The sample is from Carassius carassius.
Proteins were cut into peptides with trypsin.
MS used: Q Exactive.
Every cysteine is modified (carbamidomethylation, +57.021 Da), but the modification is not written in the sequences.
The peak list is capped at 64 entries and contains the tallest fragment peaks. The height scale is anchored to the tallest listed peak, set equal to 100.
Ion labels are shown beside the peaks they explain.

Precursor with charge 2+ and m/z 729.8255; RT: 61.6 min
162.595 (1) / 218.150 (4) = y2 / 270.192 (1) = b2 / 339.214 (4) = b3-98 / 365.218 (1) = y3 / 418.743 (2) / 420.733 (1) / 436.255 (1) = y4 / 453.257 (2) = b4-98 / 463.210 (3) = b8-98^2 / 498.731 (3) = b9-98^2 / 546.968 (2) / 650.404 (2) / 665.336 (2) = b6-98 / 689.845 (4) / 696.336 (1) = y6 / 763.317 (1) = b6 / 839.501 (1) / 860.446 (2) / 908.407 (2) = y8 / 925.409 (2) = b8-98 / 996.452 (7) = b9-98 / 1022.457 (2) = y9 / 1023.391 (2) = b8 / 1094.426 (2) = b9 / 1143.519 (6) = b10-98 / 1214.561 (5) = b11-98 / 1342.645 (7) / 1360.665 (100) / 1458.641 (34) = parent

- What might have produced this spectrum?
  RLS[Phospho]NPDMEAFAK
Confidence: very strong, 99%
Next best: none